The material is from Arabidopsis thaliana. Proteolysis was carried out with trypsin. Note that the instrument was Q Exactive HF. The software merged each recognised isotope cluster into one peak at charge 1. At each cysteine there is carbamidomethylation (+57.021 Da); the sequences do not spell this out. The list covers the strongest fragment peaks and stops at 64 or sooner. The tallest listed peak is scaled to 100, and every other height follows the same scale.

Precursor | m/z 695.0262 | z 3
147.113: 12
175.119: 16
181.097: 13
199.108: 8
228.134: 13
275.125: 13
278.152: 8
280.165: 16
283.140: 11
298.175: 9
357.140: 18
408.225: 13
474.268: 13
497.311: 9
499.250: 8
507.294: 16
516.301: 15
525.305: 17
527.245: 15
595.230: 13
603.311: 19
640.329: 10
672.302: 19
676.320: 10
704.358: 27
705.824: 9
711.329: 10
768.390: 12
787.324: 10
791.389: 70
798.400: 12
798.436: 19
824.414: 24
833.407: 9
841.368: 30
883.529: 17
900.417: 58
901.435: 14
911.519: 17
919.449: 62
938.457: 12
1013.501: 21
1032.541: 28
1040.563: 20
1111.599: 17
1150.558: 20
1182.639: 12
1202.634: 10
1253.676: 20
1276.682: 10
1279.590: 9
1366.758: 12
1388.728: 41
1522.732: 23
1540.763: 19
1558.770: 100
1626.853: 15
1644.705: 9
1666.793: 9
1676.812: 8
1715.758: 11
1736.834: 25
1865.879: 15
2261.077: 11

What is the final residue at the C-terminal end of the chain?
Arginine, R.

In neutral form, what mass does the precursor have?
2082.057 Da, the result of (m/z minus 1.00728) times 3.

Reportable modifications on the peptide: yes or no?
No.

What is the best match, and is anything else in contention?
AGVPTVPGSDGLLQSTEEAVR, near certain

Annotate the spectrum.
175.119: y1 | 228.134: b3 | 280.165: VPT-H2O internal | 298.175: VPT internal | 357.140: PGSD internal | 408.225: b5-H2O | 474.268: y4 | 497.311: a6 | 507.294: b6-H2O | 525.305: b6 | 527.245: PGSDGL internal | 603.311: y5 | 704.358: y6 | 791.389: y7 | 901.435: y8-H2O | 919.449: y8 | 938.457: b11 | 1032.541: y9 | 1202.634: y11 | 1540.763: y15-H2O | 1558.770: y15

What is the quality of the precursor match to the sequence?
Taking 695.0270 as the calculated m/z, the error equals -1.2 ppm.

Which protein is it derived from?
Biotin carboxylase, chloroplastic (CAC2, O04983), residues 198 to 218 (shared; other genes: 3).

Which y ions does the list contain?
y1, y4, y5, y6, y7, y8, y9, y11 and y15.

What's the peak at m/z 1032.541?
Ion y9 is the peak at m/z 1032.541: the last 9 residues (LQSTEEAVR), charge 1+.